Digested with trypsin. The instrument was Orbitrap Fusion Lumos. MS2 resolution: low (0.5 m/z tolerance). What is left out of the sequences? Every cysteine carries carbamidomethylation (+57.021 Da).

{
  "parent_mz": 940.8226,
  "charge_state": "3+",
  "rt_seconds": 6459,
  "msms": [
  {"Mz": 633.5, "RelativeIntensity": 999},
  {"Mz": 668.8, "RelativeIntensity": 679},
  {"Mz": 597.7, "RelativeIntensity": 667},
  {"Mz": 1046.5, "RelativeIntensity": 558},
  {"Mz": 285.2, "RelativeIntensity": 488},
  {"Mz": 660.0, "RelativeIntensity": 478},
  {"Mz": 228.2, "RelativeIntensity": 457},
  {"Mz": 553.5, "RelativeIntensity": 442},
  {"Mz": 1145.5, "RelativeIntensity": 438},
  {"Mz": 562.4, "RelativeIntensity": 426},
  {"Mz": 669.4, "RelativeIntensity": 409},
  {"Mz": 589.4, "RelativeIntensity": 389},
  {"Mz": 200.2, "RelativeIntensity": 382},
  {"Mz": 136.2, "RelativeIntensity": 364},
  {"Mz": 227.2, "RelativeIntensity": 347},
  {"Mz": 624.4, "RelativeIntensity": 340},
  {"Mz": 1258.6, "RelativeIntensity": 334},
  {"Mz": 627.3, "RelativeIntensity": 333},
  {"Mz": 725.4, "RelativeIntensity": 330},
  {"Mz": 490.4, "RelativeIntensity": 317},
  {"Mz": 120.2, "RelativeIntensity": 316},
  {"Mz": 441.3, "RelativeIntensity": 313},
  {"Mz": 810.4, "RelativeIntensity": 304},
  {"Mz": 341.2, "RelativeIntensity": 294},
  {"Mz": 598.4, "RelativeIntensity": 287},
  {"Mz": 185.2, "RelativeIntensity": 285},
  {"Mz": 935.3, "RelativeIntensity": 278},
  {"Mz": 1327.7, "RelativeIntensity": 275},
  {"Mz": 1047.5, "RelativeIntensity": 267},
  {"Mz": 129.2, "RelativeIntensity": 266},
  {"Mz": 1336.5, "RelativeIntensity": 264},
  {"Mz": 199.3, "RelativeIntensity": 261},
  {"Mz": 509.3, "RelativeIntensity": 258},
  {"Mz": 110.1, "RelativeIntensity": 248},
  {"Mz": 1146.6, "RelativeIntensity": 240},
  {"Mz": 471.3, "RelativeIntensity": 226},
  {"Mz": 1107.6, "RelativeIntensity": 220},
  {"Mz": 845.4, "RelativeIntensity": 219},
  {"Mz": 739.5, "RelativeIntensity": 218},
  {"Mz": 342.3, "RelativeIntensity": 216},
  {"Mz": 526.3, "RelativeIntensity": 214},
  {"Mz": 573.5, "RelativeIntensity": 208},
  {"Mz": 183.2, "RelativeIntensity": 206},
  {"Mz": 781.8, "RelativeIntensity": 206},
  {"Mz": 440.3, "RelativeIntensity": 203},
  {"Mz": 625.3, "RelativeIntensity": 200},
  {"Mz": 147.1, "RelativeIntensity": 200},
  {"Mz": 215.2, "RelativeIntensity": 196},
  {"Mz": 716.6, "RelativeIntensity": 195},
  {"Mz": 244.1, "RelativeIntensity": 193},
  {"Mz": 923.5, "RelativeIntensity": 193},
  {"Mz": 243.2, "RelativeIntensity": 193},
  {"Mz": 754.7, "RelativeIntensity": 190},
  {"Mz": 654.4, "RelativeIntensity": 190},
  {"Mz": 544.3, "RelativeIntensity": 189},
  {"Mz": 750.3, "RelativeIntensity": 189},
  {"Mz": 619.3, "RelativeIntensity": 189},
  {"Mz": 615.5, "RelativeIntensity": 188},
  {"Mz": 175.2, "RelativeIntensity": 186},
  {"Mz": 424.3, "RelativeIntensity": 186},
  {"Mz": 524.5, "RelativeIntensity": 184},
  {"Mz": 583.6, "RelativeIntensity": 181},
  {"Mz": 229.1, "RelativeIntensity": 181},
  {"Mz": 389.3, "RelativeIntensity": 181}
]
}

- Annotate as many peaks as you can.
  - 147.1: y1
- 389.3: y3
- 627.3: y5
- 845.4: y7
- 1046.5: y9
- 1145.5: y10
- 573.5: y10(2+)
- 1258.6: y11
- 243.2: b2
- 509.3: b4
- 750.3: b6
- 562.4: b10(2+)
- 597.7: b11(2+)
- 633.5: b12(2+)
- 1336.5: b13
- 668.8: b13(2+)
- 725.4: b14(2+)
- 781.8: b15(2+)
- 619.3: b5-H2O
- 660.0: b13-H2O(2+)
- 490.4: y4 or b8(2+)
- 110.1: imm H
- 120.2: imm F
- 1047.5: y9+i
- 1146.6: y10+i

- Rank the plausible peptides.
  ELEHQLNDSGAAAIIIVSNFAHTLEK
Est. probability: 99%